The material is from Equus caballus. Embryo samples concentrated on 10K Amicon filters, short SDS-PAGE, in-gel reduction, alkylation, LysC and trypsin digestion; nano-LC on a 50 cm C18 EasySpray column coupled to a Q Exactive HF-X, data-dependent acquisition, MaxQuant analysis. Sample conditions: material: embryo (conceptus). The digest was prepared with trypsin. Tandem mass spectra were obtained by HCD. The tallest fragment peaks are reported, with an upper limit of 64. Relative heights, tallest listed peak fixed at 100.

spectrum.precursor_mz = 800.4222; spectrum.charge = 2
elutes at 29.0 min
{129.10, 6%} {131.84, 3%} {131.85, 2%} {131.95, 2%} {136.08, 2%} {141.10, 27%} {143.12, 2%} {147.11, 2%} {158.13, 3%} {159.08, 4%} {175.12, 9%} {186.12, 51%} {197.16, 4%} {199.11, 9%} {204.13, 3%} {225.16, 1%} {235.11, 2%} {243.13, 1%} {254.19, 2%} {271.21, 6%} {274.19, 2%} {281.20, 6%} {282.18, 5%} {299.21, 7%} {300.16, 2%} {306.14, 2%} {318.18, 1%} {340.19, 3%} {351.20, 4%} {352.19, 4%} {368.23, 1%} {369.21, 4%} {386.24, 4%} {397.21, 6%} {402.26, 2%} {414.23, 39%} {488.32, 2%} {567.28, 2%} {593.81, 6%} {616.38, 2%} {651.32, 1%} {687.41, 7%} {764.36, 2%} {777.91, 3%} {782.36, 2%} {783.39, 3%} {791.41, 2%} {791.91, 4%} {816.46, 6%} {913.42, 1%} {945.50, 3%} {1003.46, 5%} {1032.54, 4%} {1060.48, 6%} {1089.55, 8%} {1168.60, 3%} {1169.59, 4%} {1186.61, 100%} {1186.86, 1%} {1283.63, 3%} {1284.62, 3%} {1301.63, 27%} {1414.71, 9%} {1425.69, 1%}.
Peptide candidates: {"[Carbamidomethyl]-KLDPGSEEAQTLVR": 0.85, "K[Carbamidomethyl]LDPGSEEAQTLVR": 0.05}
Formula: C67H114N20O25
Monoisotopic mass: 1598.8264 Da
Precursor mass error: +2.2 ppm
Share of listed intensity explained: 74%
Cleavages seen: 12 of 13
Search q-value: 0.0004
Precursor neutral mass: 1598.830 Da
Residues the ladder does not order: T11-L12
Interpreted peaks, taking the likeliest candidate:
{129.10, 6%}[?] {131.84, 3%}[?] {131.85, 2%}[?] {131.95, 2%}[?] {136.08, 2%}[?] {141.10, 27%}[?] {143.12, 2%}[?] {147.11, 2%}[?] {158.13, 3%}[a1] {159.08, 4%}[?] {175.12, 9%}[y1] {186.12, 51%}[b1] {197.16, 4%}[?] {199.11, 9%}[?] {204.13, 3%}[?] {225.16, 1%}[?] {235.11, 2%}[?] {243.13, 1%}[?] {254.19, 2%}[?] {271.21, 6%}[a2] {274.19, 2%}[y2] {281.20, 6%}[b2-H2O] {282.18, 5%}[b2-NH3] {299.21, 7%}[b2] {300.16, 2%}[?] {306.14, 2%}[?] {318.18, 1%}[?] {340.19, 3%}[?] {351.20, 4%}[?] {352.19, 4%}[?] {368.23, 1%}[?] {369.21, 4%}[?] {386.24, 4%}[a3] {397.21, 6%}[b3-NH3] {402.26, 2%}[?] {414.23, 39%}[b3] {488.32, 2%}[y4] {567.28, 2%}[?] {593.81, 6%}[y11++] {616.38, 2%}[y5] {651.32, 1%}[y12++] {687.41, 7%}[y6] {764.36, 2%}[?] {777.91, 3%}[?] {782.36, 2%}[?] {783.39, 3%}[?] {791.41, 2%}[parent-H2O++] {791.91, 4%}[parent-NH3++] {816.46, 6%}[y7] {913.42, 1%}[b8] {945.50, 3%}[y8] {1003.46, 5%}[?] {1032.54, 4%}[y9] {1060.48, 6%}[?] {1089.55, 8%}[y10] {1168.60, 3%}[y11-H2O] {1169.59, 4%}[y11-NH3] {1186.61, 100%}[y11] {1186.86, 1%}[?] {1283.63, 3%}[y12-H2O] {1284.62, 3%}[y12-H2O isotope] {1301.63, 27%}[y12] {1414.71, 9%}[y13] {1425.69, 1%}[?].